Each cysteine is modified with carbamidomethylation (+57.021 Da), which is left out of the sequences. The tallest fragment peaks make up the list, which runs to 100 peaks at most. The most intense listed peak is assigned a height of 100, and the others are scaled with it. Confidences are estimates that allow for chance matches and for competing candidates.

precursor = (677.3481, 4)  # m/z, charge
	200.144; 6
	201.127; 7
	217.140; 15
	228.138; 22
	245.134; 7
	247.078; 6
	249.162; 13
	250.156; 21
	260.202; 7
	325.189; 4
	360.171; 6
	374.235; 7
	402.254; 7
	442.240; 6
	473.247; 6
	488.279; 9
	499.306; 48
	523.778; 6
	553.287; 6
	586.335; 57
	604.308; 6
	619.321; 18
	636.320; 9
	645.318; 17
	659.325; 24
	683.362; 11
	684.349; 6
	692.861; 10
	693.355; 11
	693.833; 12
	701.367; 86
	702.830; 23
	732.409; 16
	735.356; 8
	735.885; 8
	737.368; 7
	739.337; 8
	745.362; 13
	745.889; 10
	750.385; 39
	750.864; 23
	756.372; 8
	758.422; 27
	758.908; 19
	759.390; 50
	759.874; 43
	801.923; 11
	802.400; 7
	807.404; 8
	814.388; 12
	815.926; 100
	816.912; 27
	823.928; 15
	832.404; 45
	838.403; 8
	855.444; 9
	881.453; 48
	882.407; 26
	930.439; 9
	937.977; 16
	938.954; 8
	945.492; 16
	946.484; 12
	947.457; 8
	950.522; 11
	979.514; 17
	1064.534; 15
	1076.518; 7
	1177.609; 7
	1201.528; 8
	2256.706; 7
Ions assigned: 402.254: y3 +LNR | 499.306: y4 +P | 250.156: y4++ | 586.335: y5 +S | 701.367: y6 +D | 832.404: y7 +M | 945.492: y8 +L | 473.247: y8++ | 1076.518: y9 +M | 759.390: y13++ | 659.325: b12++ | 702.830: b13++ +S | 815.926: b15++ +LL | 881.453: b16++ +M | 937.977: b17++ +L | 683.362: y6-H2O | 684.349: y6-NH3 | 814.388: y7-H2O | 750.385: y13-H2O++ | 693.833: b13-H2O++ | 750.864: b14-NH3++ | 807.404: b15-NH3++ | 201.127: internal SL | 217.140: internal LM-CO | 228.138: internal LN | 245.134: internal LM | 247.078: internal MD | 325.189: internal PLN
Top hit: DPGEARPDITHQSLLMLMDSPLNR
Est. probability: 0.90
Modified residues: none; Formula: C114H188N34O38S2; Calculated monoisotopic mass: 2705.3265 Da; Matched intensity: 59%; Bond coverage: 10 of 23; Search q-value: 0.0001; Protein match: Ribosomal RNA small subunit methyltransferase NEP1 (EMG1, Q92979); Protein positions: 79-102; Species: Homo sapiens; Measured neutral mass: 2705.363 Da

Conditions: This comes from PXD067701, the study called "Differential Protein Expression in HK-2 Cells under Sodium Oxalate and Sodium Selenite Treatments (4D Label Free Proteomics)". Species of origin: Homo sapiens. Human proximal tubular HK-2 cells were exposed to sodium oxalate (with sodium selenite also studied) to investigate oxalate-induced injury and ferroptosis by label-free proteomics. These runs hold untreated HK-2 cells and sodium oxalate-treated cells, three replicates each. Sample details: strain: HK-2; material: cells. The sample was digested using trypsin. These are HCD spectra acquired on Q Exactive.